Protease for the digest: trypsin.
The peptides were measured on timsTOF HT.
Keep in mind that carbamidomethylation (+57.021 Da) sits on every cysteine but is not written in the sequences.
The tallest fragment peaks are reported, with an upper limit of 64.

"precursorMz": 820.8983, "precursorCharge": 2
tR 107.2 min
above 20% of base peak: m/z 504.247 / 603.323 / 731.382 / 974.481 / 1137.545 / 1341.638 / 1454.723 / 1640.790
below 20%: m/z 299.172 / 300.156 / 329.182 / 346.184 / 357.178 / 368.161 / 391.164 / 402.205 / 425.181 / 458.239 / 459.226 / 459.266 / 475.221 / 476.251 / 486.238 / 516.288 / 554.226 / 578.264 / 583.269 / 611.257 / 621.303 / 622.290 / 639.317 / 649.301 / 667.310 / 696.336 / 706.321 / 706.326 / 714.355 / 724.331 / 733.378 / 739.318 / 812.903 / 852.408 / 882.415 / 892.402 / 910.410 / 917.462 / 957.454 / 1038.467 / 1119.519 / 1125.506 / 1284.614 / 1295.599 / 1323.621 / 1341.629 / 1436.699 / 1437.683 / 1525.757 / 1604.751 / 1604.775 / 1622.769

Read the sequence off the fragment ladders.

The precursor ion (m/z 820.8983, charge 2+) has a neutral mass of 1639.782 Da.

Series: y; read from: C-terminus; start: water plus a proton (19.018):
y 346.184: +327.166 = unidentified residues
y 459.266: +113.082 = L/I
y 516.288: +57.022 = G
y 603.323: +87.035 = S
y 731.382: +128.059 = Q
y 917.462: +186.080 = W
y 974.481: +57.019 = G
y 1137.545: +163.064 = Y
y 1284.614: +147.069 = F
y 1341.638: +57.024 = G
y 1454.723: +113.085 = L/I
y 1525.757: +71.034 = A
From the last y ion to the intact peptide (MH+): 115.03 = a mass that would fit D

b series, N-terminal end first, starting from the mass of a proton (1.007):
b 300.156: +299.149 = a mass that would fit L/I + W
b 357.178: +57.022 = G
b 504.247: +147.069 = F
b 667.310: +163.063 = Y
b 724.331: +57.021 = G
b 910.410: +186.079 = W
b 1038.467: +128.057 = Q
b 1125.506: +87.039 = S
b 1295.599: +170.093 = a mass that would fit A + V, or G + L/I
Last b -> MH+ - H2O (whole peptide): 327.18 = unidentified residues

So far the sequence reads [115.03 Da]ALGFYGWQSGL[327.166 Da], with masses in place of the unread parts. Mass does not tell L from I, so L stands for either.

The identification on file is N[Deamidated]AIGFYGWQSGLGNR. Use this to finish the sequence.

115.03: N[Deamidated], 115.027 by calculation
327.166: GNR, 327.166 by calculation
Peptide mass: 1639.774 Da (calculated).

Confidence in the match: very strong, 99%
Fragment matches: b3 at 300.16, a4 at 329.18, y3 at 346.18, b4 at 357.18, int GFY at 368.16, int GFYG at 425.18, y4 at 459.27, a5 at 476.25, b5-H2O at 486.24, b5 at 504.25, y5 at 516.29, y6 at 603.32, a6 at 639.32, b6-H2O at 649.30, b6 at 667.31, a7 at 696.34, b7-H2O at 706.32, y7-NH3 at 714.36, b7 at 724.33, y7 at 731.38, a8 at 882.42, b8-H2O at 892.40, b8 at 910.41, y8 at 917.46, y9-NH3 at 957.45, y9 at 974.48, b9 at 1038.47, b10 at 1125.51, y10 at 1137.55, y11 at 1284.61, b12 at 1295.60, y12-H2O at 1323.62, y12 at 1341.64, y13-H2O at 1436.70, y13-NH3 at 1437.68, y13 at 1454.72, y14 at 1525.76, parent at 1640.79